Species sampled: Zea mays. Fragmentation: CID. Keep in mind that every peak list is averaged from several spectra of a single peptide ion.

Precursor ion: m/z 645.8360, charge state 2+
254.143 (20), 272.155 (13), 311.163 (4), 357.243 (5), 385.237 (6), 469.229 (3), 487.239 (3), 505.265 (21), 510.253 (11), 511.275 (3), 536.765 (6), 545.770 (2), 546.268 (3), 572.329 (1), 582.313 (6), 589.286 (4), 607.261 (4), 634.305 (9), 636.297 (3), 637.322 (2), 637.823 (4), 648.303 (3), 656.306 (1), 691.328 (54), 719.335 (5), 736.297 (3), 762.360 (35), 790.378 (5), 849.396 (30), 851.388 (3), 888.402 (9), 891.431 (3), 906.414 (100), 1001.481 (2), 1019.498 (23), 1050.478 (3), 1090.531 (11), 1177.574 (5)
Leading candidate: LSALGSAGEGSVSR - near certain
Chemical formula: C52H91N17O21; Explained intensity: 88%; Order taken from the database: G10-R14
Fragment ions: 254.143 is b3-H2O+; 272.155 is b3+; 357.243 is a4+; 385.237 is b4+; 505.265 is y5+; 510.253 is y11++; 511.275 is b6-H2O+; 536.765 is y12-H2O++; 545.770 is y12++; 582.313 is b7-H2O+; 589.286 is y13++; 634.305 is y6+; 691.328 is y7+; 762.360 is y8+; 849.396 is y9+; 888.402 is y10-H2O+; 906.414 is y10+; 1001.481 is y11-H2O+; 1019.498 is y11+; 1090.531 is y12+; 1177.574 is y13+